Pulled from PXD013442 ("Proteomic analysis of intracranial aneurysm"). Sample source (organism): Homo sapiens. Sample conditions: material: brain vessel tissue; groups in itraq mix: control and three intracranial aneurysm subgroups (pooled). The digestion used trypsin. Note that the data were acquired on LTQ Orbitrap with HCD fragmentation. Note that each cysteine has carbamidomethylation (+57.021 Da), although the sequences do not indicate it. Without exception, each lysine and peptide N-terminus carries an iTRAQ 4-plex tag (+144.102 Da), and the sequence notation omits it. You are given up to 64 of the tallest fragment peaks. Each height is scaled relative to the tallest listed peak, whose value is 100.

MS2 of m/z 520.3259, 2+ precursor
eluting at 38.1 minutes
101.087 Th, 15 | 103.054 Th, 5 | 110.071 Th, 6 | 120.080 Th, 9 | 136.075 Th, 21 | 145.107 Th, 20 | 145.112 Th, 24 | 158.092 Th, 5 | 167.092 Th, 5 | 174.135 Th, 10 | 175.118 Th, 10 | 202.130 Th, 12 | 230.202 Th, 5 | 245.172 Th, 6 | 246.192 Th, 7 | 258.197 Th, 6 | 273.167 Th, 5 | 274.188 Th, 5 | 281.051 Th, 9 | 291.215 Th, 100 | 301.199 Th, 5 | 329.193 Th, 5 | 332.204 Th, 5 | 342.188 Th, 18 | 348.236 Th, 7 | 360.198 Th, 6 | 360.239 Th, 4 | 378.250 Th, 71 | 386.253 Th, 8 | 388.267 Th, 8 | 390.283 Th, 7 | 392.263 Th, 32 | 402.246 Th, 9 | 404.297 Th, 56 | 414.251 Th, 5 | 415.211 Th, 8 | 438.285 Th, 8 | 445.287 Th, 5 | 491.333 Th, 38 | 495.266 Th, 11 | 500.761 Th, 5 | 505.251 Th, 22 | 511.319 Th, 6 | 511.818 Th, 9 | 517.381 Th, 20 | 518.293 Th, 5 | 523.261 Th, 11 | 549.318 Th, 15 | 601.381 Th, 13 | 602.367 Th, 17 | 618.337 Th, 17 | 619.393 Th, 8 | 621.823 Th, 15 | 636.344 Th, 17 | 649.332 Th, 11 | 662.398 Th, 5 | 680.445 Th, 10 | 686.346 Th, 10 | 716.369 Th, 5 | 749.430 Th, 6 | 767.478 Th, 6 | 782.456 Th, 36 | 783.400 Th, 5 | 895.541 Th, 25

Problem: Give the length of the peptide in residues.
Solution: Peptide length = 7 residues.

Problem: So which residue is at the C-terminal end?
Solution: K = lysine.

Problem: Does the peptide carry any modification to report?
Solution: The answer is no.

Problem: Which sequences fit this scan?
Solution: GASYILK (prob. 0.99)

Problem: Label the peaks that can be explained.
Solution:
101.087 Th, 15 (?) | 103.054 Th, 5 (?) | 110.071 Th, 6 (?) | 120.080 Th, 9 (?) | 136.075 Th, 21 (immonium Y) | 145.107 Th, 20 (tag ion) | 145.112 Th, 24 (?) | 158.092 Th, 5 (?) | 167.092 Th, 5 (?) | 174.135 Th, 10 (a(1)) | 175.118 Th, 10 (?) | 202.130 Th, 12 (b(1)) | 230.202 Th, 5 (?) | 245.172 Th, 6 (a(2)) | 246.192 Th, 7 (?) | 258.197 Th, 6 (?) | 273.167 Th, 5 (b(2)) | 274.188 Th, 5 (y(1)-17) | 281.051 Th, 9 (?) | 291.215 Th, 100 (y(1)) | 301.199 Th, 5 (?) | 329.193 Th, 5 (?) | 332.204 Th, 5 (a(3)) | 342.188 Th, 18 (b(3)-18) | 348.236 Th, 7 (?) | 360.198 Th, 6 (b(3)) | 360.239 Th, 4 (?) | 378.250 Th, 71 (?) | 386.253 Th, 8 (?) | 388.267 Th, 8 (?) | 390.283 Th, 7 (?) | 392.263 Th, 32 (?) | 402.246 Th, 9 (?) | 404.297 Th, 56 (y(2)) | 414.251 Th, 5 (?) | 415.211 Th, 8 (?) | 438.285 Th, 8 (?) | 445.287 Th, 5 (?) | 491.333 Th, 38 (?) | 495.266 Th, 11 (a(4)) | 500.761 Th, 5 (?) | 505.251 Th, 22 (b(4)-18) | 511.319 Th, 6 (parent-18^2) | 511.818 Th, 9 (?) | 517.381 Th, 20 (y(3)) | 518.293 Th, 5 (?) | 523.261 Th, 11 (b(4)) | 549.318 Th, 15 (?) | 601.381 Th, 13 (?) | 602.367 Th, 17 (?) | 618.337 Th, 17 (b(5)-18) | 619.393 Th, 8 (?) | 621.823 Th, 15 (?) | 636.344 Th, 17 (b(5)) | 649.332 Th, 11 (?) | 662.398 Th, 5 (?) | 680.445 Th, 10 (y(4)) | 686.346 Th, 10 (?) | 716.369 Th, 5 (?) | 749.430 Th, 6 (b(6)) | 767.478 Th, 6 (y(5)) | 782.456 Th, 36 (?) | 783.400 Th, 5 (?) | 895.541 Th, 25 (?)

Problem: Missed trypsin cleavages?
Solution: There are none.

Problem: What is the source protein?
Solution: Leukocyte elastase inhibitor (SERPINB1, P30740), residues 81 to 87.